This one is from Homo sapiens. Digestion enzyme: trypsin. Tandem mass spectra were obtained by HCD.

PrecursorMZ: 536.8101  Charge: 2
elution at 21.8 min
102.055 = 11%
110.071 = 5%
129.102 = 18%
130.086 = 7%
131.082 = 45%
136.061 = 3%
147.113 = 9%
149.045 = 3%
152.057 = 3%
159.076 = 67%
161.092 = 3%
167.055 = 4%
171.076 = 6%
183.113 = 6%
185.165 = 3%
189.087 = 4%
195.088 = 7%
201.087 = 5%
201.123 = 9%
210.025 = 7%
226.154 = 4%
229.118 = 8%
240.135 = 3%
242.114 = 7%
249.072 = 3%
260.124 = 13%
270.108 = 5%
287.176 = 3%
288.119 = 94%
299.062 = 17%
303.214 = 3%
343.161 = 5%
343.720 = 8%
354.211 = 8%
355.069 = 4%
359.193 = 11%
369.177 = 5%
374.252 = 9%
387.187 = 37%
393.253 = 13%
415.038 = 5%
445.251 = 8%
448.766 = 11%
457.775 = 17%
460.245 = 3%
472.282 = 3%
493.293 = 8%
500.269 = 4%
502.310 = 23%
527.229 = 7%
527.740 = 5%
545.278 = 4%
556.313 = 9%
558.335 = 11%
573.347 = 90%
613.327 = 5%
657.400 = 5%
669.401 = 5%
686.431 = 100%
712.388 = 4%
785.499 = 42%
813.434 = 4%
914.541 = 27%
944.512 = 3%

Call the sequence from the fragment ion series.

The 2+ precursor at m/z 536.8101 corresponds to a neutral mass of 1071.606 Da.

y series | from C-terminus | start H2O + H+ (19.018):
y1 147.113: +128.095 = K
y2 303.214: +156.101 = R
y3 374.252: +71.038 = A
y4 502.310: +128.058 = Q
y5 573.347: +71.037 = A
y6 686.431: +113.084 = L/I
y7 785.499: +99.068 = V
y8 914.541: +129.042 = E
Remainder from the last y ion to MH+: 158.07 = a gap (could be A + S, or G + T, in either order)

b ladder, read from the N-terminal end, beginning with a proton (1.007):
b2 159.076: +158.069 = a gap (could be A + S, or G + T, in either order)
b3 288.119: +129.043 = E
b4 387.187: +99.068 = V
b5 500.269: +113.082 = L/I

The steps fix [158.069 Da]EVLAQARK, where a mass stands for residues that they leave open. Leu and Ile weigh the same, so both are written L.

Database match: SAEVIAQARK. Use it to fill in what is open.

SA accounts for the 158.069 gap (calc. 158.069).
Whole peptide: calculated 1071.604 Da, measured 1071.606.

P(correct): 0.99
Fragment ions: 102.06 (imm E) | 129.10 (y_1-H2O) | 130.09 (y_1-NH3) | 131.08 (a_2) | 147.11 (y_1) | 159.08 (b_2) | 201.09 (int. AE) | 201.12 (int. EV-CO) | 229.12 (int. EV) | 260.12 (a_3) | 270.11 (b_3-H2O) | 287.18 (y_5^2) | 288.12 (b_3) | 303.21 (y_2) | 343.72 (y_6^2) | 359.19 (a_4) | 369.18 (b_4-H2O) | 374.25 (y_3) | 387.19 (b_4) | 393.25 (y_7^2) | 448.77 (y_8-H2O^2) | 457.78 (y_8^2) | 493.29 (y_9^2) | 500.27 (b_5) | 502.31 (y_4) | 573.35 (y_5) | 669.40 (y_6-NH3) | 686.43 (y_6) | 785.50 (y_7) | 914.54 (y_8)